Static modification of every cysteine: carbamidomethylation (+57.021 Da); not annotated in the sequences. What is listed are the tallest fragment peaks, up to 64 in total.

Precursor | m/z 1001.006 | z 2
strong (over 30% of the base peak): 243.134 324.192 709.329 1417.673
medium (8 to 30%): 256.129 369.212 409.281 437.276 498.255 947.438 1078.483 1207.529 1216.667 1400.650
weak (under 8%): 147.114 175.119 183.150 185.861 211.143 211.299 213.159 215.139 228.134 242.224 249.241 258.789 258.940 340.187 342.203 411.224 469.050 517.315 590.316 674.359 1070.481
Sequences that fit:
- Q(deam)LVLEPLEMNENLENSK [uncertain]
- QLVLEPLEMNENLENSK with an M+1 precursor [uncertain]
Interpreted peaks (best match): 147.114 (y1), 183.150 (int(PL-28)), 211.143 (int(PL)), 213.159 (int(LV)), 215.139 (a2), 228.134 (int(NL)), 243.134 (b2), 324.192 (b3-18), 340.187 (int(LEP)), 342.203 (b3), 437.276 (b4-18), 590.316 (y5), 709.329 (y12^2+), 947.438 (y8), 1078.483 (y9), 1207.529 (y10), 1400.650 (y12-17), 1417.673 (y12)

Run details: Organism of origin: Homo sapiens. Sample conditions: run type: fraction series; strain: Hep3B; material: cells; health: hepatocellular carcinoma; method: Q Exactive, data-dependent LC-MS/MS; fraction: fraction 2. For these spectra the fragmentation method was HCD.